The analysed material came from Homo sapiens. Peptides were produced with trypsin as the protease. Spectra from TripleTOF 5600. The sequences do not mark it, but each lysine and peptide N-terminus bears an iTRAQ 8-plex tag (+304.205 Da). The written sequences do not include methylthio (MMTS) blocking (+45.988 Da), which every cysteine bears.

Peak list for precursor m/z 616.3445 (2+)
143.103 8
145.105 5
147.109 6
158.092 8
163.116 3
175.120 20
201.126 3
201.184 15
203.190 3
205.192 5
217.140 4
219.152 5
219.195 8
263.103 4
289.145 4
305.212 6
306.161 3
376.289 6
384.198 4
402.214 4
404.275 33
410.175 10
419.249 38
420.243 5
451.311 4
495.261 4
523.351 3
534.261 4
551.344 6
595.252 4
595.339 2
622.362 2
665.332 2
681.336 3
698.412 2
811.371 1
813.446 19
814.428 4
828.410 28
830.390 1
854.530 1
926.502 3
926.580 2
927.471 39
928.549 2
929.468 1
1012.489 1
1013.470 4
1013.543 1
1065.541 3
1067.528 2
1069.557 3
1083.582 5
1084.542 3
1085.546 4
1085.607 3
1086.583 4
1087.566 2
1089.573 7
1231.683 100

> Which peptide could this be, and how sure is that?
VFFDLMR
Confidence: very high

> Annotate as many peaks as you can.
1231.683 [prec] | 419.249 [y3] | 404.275 [b1] | 828.410 [y6] | 175.120 [y1] | 813.446 [b4] | 158.092 [y1-NH3] | 551.344 [b2] | 305.212 [intact tag] | 376.289 [a1] | 402.214 [y3-NH3] | 534.261 [y4] | 306.161 [y2] | 681.336 [y5] | 523.351 [a2] | 698.412 [b3] | 811.371 [y6-NH3]

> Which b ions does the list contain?
b1, b2, b3 and b4.